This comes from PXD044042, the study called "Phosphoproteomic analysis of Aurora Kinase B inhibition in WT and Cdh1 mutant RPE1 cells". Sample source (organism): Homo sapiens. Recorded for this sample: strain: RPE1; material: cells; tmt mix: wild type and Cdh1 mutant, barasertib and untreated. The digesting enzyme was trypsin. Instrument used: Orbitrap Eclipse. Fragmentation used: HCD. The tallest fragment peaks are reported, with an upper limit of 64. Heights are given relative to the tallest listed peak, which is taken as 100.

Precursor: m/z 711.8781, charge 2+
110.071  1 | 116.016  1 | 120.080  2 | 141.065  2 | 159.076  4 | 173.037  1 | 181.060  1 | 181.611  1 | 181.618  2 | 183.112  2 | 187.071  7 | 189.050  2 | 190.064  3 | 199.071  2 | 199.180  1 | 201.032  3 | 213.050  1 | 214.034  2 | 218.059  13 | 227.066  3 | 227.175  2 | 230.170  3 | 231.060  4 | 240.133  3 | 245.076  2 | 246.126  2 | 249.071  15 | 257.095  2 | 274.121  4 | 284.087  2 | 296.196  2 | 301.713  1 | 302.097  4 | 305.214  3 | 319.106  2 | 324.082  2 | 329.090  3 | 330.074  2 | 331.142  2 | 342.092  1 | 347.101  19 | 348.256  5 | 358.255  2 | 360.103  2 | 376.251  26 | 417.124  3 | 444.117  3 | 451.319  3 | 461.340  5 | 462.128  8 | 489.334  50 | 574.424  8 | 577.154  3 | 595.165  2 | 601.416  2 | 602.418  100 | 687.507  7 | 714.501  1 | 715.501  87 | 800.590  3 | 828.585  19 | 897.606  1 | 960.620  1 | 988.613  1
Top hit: [TMTpro]-ALLLLC[Carbamidomethyl]GEDD
Estimated confidence: firm
Lower-ranked matches: none close
Theoretical neutral mass: 1421.7397 Da
Error: +1.4 ppm
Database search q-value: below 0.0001
Species: Homo sapiens
Observed mass: 1421.742 Da
Residues the ladder does not order: G7-E8
Marked peaks: internal GE-CO (159.076); internal GE (187.071); internal C[Carbamidomethyl]G-CO (190.064); internal LL-CO (199.180); internal C[Carbamidomethyl]G (218.059); internal ED-H2O (227.066); internal LL (227.175); y2-H2O (231.060); internal ED (245.076); internal LC[Carbamidomethyl]-CO (246.126); y2 (249.071); internal LC[Carbamidomethyl] (274.121); internal GED-H2O (284.087); internal GED (302.097); whole tag (305.214); internal C[Carbamidomethyl]GE-H2O (329.090); internal LC[Carbamidomethyl]G (331.142); internal C[Carbamidomethyl]GE (347.101); a1 (348.256); y3-H2O (360.103); b1 (376.251); y4-H2O (417.124); a2 (461.340); internal C[Carbamidomethyl]GED (462.128); b2 (489.334); a3 (574.424); y5-H2O (577.154); y5 (595.165); b3 (602.418); a4 (687.507); b4 (715.501); a5 (800.590); b5 (828.585); a6 (960.620); b6 (988.613)